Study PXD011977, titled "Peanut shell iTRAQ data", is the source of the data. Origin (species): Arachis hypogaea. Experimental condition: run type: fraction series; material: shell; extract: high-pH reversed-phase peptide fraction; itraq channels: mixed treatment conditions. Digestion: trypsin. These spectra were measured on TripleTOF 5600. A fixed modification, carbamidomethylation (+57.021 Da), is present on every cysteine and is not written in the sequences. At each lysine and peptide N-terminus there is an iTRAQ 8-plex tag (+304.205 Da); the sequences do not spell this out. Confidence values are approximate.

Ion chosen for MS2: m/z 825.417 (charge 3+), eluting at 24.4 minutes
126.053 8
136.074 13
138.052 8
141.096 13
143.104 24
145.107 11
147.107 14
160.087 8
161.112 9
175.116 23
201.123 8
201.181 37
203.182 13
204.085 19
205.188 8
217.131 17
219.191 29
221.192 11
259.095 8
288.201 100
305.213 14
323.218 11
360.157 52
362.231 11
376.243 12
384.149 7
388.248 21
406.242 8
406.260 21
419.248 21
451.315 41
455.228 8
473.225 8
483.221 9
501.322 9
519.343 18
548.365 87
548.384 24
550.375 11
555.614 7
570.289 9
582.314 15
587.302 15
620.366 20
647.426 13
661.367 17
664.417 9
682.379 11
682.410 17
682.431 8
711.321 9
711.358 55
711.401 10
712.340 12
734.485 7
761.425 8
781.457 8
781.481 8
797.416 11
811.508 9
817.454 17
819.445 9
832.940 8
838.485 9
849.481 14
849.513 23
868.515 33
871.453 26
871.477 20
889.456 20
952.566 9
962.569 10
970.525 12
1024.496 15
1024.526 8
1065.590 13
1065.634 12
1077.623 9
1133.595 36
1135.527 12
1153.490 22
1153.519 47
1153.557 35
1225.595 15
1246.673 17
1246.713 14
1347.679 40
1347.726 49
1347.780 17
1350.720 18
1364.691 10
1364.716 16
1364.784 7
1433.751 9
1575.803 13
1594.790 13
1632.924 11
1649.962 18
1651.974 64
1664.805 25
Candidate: NYEPSEEPFDIN[Deamidated]SVPK
Match confidence: fairly confident, 95%
Modifications: deamidation on N12 | Theoretical neutral mass: 2473.2474 Da | Explained intensity: 22% | Bond coverage: 12 of 15 | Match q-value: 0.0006 | Precursor neutral mass: 2473.229 Da | Residues the ladder does not order: P4-E6, P8-F9
Peaks accounted for: y(2) at 548.365 | b(3) at 711.358 | b(7) at 1153.519 | y(1) at 451.315 | y(5) at 849.513 | b(1) at 419.248 | y(9)^2+ at 661.367 | b(6) at 1024.496 | b(2) at 582.314 | whole tag at 305.213 | imm. Y at 136.074 | y(3) at 647.426 | b(7)-H2O at 1135.527 | y(6) at 962.569 | y(7) at 1077.623 | y(10)-NH3 at 1433.751 | y(4) at 734.485